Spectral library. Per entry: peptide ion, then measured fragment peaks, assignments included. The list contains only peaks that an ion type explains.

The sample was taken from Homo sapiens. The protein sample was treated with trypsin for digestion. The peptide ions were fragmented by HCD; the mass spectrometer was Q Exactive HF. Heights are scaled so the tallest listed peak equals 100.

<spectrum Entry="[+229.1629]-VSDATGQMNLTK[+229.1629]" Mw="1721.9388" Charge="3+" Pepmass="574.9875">
<mass>159.08 186.09 230.17 246.09 287.13 301.24 329.24 376.28 416.27 459.31 477.32 531.30 572.40 590.41 602.34 675.39 685.37 687.42 703.38 704.45 742.39 760.40 835.49 860.47 888.46</mass>
<abundance>5 17 78 8 4 9 17 73 11 7 92 100 5 21 60 9 8 10 42 25 5 28 6 16 39</abundance>
<ion>"int. TG" "int. GQ" "intact tag" "int. MN" "int. TGQ" "a1+" "b1+" "y1+" "b2+" "y2-H2O+" "y2+" "b3+" "y3-H2O+" "y3+" "b4+" "a5+" "b5-H2O+" "y4-NH3+" "b5+" "y4+" "b6-H2O+" "b6+" "y5+" "a7+" "b7+"</ion>
</spectrum>
Probability correct: 0.99

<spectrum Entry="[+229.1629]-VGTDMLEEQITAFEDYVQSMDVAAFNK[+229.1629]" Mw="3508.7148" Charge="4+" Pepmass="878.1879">
<mass>120.08 136.08 173.09 191.12 197.13 215.14 219.08 219.11 228.13 230.17 240.10 241.08 243.13 245.08 249.12 251.10 258.11 259.09 277.12 279.10 301.24 329.24 334.11 369.14 376.28 386.26 387.15 392.15 408.14 462.16 463.18 473.29 487.31 490.32 602.34 637.39 705.38 708.42 733.38 779.46 818.46 846.46 947.51 975.50 993.56 1076.55 1104.55 1124.60 1204.61 1211.63 1232.60</mass>
<abundance>37 19 5 8 10 5 4 6 6 49 23 20 11 6 5 7 12 15 12 6 4 8 6 9 29 4 4 20 6 5 4 8 4 49 70 51 5 41 100 39 11 75 8 71 12 5 33 5 5 9 28</abundance>
<ion>"F immonium" "Y immonium" "int. TA" "int. AF-CO" "int. IT-H2O" "int. IT" "int. SM" "int. AF" "int. VQ" "intact tag" "int. EQ-H2O" "int. EE-H2O" "int. LE" "int. ED" "int. FE-CO" "int. DY-CO" "int. EQ" "int. EE" "int. FE" "int. DY" "a1+" "b1+" "int. SMD" "int. EEQ-H2O" "y1+" "b2+" "int. EEQ" "int. FED" "int. EDY" "int. QSMD" "int. AFED" "y2-NH3+" "b3+" "y2+" "b4+" "y3+" "a5+" "y4+" "b5+" "y5+" "a6+" "b6+" "a7+" "b7+" "y7+" "a8+" "b8+" "y8+" "a9+" "y9+" "b9+"</ion>
</spectrum>
Probability correct: 0.99

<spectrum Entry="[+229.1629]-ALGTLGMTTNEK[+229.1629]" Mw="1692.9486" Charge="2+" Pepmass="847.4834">
<mass>230.17 273.21 301.21 376.28 386.30 414.29 471.31 505.32 544.37 554.35 572.36 619.36 657.45 685.45 720.41 742.47 821.46 873.50 1009.52 1122.60 1280.68 1393.76</mass>
<abundance>100 14 29 22 5 8 11 3 8 4 13 5 4 5 5 12 7 4 8 3 3 3</abundance>
<ion>"intact tag" "a1+" "b1+" "y1+" "a2+" "b2+" "b3+" "y2+" "a4+" "b4-H2O+" "b4+" "y3+" "a5+" "b5+" "y4+" "b6+" "y5+" "b7+" "y7+" "y8+" "y10+" "y11+"</ion>
</spectrum>
Probability correct: 0.99

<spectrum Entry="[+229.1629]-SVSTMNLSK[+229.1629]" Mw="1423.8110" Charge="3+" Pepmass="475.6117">
<mass>200.14 228.13 230.17 246.09 289.21 317.20 376.28 388.28 398.26 416.27 445.30 463.31 485.29 503.30 576.36 576.39 586.34 604.35 673.41 690.43 707.40 717.38 735.39 821.44 849.43</mass>
<abundance>10 2 53 5 6 28 55 12 4 33 4 100 25 49 23 17 41 69 9 11 8 7 18 4 19</abundance>
<ion>"int. NL-CO" "int. NL" "intact tag" "int. MN" "a1+" "b1+" "y1+" "a2+" "b2-H2O+" "b2+" "y2-H2O+" "y2+" "b3-H2O+" "b3+" "a4+" "y3+" "b4-H2O+" "b4+" "y4-NH3+" "y4+" "a5+" "b5-H2O+" "b5+" "a6+" "b6+"</ion>
</spectrum>
Probability correct: 0.99